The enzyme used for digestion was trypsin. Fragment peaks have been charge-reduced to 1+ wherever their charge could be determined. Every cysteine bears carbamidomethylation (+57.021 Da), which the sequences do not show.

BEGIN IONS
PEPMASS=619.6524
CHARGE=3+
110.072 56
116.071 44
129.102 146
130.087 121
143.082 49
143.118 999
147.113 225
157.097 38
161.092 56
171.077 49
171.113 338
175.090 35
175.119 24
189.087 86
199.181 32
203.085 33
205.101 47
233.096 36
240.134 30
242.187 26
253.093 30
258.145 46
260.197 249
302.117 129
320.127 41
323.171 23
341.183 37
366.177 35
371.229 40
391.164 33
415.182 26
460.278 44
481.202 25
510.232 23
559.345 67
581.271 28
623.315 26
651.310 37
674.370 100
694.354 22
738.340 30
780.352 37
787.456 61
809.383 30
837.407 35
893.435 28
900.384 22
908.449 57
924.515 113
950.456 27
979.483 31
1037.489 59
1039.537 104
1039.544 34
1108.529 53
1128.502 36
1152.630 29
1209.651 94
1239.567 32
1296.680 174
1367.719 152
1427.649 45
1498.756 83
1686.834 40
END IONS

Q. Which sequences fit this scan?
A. AVSTMASGIDHIDVAEIK (confidence 0.99)

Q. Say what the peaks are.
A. 147.113: y1 | 260.197: y2 | 460.278: y4 | 559.345: y5 | 674.370: y6 | 787.456: y7 | 924.515: y8 | 1039.544: y9 | 1152.630: y10 | 1209.651: y11 | 1296.680: y12 | 1367.719: y13 | 1498.756: y14 | 1686.834: y16 | 171.113: b2 | 258.145: b3 | 129.102: y1-H2O | 130.087: y1-NH3 | 242.187: y2-H2O | 371.229: y3-H2O | 240.134: b3-H2O | 341.183: b4-H2O | 143.118: a2 | 161.092: ST-CO internal | 171.077: ST-H2O internal | 175.090: MA-CO internal | 189.087: ST internal | 203.085: MA internal | 205.101: TM-CO internal | 233.096: TM internal | 253.093: DH internal | 302.117: STM-H2O internal | 320.127: STM internal | 366.177: IDH internal | 391.164: STMA internal | 415.182: DVAE internal | 481.202: DHID internal | 110.072: H immonium

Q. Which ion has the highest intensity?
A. Assignment for m/z 143.118: a2, i.e. the first 2 residues (AV), charge 1+, minus CO.

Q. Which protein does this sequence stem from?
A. Glyoxylate reductase/hydroxypyruvate reductase (LOC118272233, A0A9R0D8U9, Spodoptera frugiperda), residues 75 to 92; the same sequence is also encoded elsewhere (other genes: 1).

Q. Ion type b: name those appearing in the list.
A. b2 and b3.

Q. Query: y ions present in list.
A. y1, y2, y4, y5, y6, y7, y8, y9, y10, y11, y12, y13, y14 and y16.